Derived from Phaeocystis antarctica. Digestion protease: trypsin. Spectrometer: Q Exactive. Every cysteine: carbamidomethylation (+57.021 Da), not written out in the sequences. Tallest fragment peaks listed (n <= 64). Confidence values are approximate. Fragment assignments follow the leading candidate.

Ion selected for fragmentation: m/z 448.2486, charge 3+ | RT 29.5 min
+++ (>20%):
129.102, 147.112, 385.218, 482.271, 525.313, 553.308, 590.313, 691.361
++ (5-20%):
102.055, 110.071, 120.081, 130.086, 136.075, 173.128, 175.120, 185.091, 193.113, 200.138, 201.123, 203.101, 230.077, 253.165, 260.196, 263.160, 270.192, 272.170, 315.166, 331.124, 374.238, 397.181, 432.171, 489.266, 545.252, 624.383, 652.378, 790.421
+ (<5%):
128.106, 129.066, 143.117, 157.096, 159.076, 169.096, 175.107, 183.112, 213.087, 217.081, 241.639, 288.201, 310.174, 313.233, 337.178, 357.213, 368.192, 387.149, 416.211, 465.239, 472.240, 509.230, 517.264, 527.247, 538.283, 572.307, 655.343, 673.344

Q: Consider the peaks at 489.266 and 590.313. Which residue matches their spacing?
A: The observed gap, 101.047, agrees with the residue mass of threonine (T), 101.048.

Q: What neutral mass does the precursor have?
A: Applying (m/z − 1.00728) × 3 yields 1341.724 Da.

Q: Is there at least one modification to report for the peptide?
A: Negative.

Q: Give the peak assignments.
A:
129.102  y1-H2O
130.086  y1-NH3
147.112  y1
169.096  int(PA)
173.128  int(VT-CO)
175.107  int(TT-CO)
183.112  int(VT-H2O)
185.091  int(DP-CO)
193.113  b3++
201.123  int(VT)
203.101  int(TT)
213.087  int(DP)
217.081  int(TD)
230.077  int(DN)
241.639  b4++
253.165  b2-NH3
260.196  y2
270.192  b2
331.124  int(TDN)
337.178  y6-H2O++
357.213  y3-NH3
368.192  b3-NH3
374.238  y3
385.218  b3
432.171  int(TTDN)
465.239  b4-NH3
472.240  y4-NH3
482.271  b4
489.266  y4
525.313  a5
553.308  b5
572.307  y5-H2O
590.313  y5
624.383  a6
652.378  b6
673.344  y6-H2O
691.361  y6
790.421  y7

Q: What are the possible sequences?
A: LRDPAVTTDNLK (0.99)

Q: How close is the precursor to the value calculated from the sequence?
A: The computed m/z is 448.2490; the error is therefore -0.9 ppm.

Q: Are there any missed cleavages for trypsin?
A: 1 found, after R2.

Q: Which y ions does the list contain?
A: y1, y2, y3, y4, y5, y6 and y7.